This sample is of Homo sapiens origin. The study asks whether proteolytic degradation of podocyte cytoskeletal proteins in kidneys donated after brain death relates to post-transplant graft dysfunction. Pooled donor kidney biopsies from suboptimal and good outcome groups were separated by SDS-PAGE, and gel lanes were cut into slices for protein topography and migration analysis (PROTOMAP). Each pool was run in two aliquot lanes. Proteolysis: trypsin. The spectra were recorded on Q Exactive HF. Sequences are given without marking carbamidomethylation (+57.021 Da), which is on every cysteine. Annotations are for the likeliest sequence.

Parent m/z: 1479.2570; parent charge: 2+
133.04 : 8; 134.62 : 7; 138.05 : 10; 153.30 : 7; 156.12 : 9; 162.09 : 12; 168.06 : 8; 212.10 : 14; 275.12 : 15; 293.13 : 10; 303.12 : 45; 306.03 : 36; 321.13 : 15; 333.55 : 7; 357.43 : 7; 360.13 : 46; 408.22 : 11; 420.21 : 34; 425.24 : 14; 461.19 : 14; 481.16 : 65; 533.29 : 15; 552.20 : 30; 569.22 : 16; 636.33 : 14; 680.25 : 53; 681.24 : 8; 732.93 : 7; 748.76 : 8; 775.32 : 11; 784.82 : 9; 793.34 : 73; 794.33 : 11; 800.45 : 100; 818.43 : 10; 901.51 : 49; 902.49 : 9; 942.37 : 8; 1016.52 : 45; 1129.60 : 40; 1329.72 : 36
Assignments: Imm-C(cam) (133.04), a1 (162.09), int PN (212.10), a2 (293.13), b2-18 (303.12), b2 (321.13), int CAQ (360.13), int PNPV (408.22), y4 (420.21), int PVLD (425.24), b3 (481.16), y5 (533.29), b4 (552.20), int PNPVLD (636.33), b5 (680.25), b6-18 (775.32), b6 (793.34), y8 (800.45), y9 (901.51), y10 (1016.52), y11 (1129.60), y13 (1329.72)
ID: (+42.01)-FMCAQLPNPVLDSISIIDTPGILSGEK
Assignment confidence: weak
Also possible: n/a
Neutral mass: 2956.499 Da